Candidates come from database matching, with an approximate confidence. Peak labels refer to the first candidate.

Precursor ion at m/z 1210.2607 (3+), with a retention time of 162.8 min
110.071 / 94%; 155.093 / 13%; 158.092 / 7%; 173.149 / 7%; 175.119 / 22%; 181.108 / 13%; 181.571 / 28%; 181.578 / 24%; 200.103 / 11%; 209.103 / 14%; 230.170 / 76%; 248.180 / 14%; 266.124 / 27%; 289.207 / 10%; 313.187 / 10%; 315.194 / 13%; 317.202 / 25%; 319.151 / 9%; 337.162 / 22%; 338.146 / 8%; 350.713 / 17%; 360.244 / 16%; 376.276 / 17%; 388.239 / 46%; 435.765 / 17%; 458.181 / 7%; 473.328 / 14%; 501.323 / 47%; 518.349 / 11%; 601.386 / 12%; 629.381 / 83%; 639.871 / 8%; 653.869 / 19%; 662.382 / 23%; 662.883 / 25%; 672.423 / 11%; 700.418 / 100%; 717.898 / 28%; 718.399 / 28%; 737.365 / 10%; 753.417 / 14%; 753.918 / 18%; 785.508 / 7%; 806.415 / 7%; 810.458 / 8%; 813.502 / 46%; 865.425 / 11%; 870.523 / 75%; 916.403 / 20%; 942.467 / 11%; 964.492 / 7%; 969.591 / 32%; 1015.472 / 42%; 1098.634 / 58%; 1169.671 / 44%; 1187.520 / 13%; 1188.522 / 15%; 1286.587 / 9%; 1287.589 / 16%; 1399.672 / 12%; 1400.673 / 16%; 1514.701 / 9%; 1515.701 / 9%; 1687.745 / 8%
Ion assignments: {"y1": 175.119, "b1": 317.202, "b2": 388.239, "b3": 501.323, "b4": 629.381, "b5": 700.418, "b6": 813.502, "b7": 870.523, "b8": 969.591, "b9": 1098.634, "b10": 1169.671, "b11++": 653.869, "b12++": 717.898, "b13++": 753.417, "y1-NH3": 158.092, "y3-NH3++": 181.578, "y9-CH4SO": 916.403, "y10-CH4SO": 1015.472, "y12-CH4SO": 1187.520, "y13-CH4SO": 1286.587, "y14-CH4SO": 1399.672, "y15-CH4SO": 1514.701, "a1": 289.207, "a2": 360.244, "a3": 473.328, "a4": 601.386, "a5": 672.423, "a6": 785.508, "internal AH-CO": 181.108, "internal QA": 200.103, "internal AH": 209.103, "internal HQ": 266.124, "internal ALQ": 313.187, "internal AHQ": 337.162, "internal EAH": 338.146, "immonium H": 110.071, "intact tag": 230.170, "b12++ iso1": 718.399, "b13++ iso1": 753.918, "y12-CH4SO iso1": 1188.522, "y14-CH4SO iso1": 1400.673, "y15-CH4SO iso1": 1515.701}
Potential peptides:
- (+229.16)-SALQAIGVEAHQAIM(+15.99)IGDDIVGDVGGAQQC(+57.02)GM(+15.99)R (90%)
Mods: a TMT 6/10/11-plex tag on the N-terminus, oxidation on M15, carbamidomethylation on C30 and oxidation on M32 | Error: -1.2 ppm | Bond coverage: 14 of 32 | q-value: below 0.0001 | Source protein: Phospholysine phosphohistidine inorganic pyrophosphate phosphatase (Lhpp, Q9D7I5) | Position in protein: 197-229 | Protein's organism: Mus musculus | Measured neutral mass: 3627.760 Da | Order not shown by the fragments: I14-M32

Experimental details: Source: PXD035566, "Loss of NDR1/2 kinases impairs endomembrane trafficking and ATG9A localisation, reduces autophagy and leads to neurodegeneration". Species: Mus musculus. The proteins had been digested by trypsin. Mass spectrometer: Orbitrap Eclipse. Fragmentation method: HCD.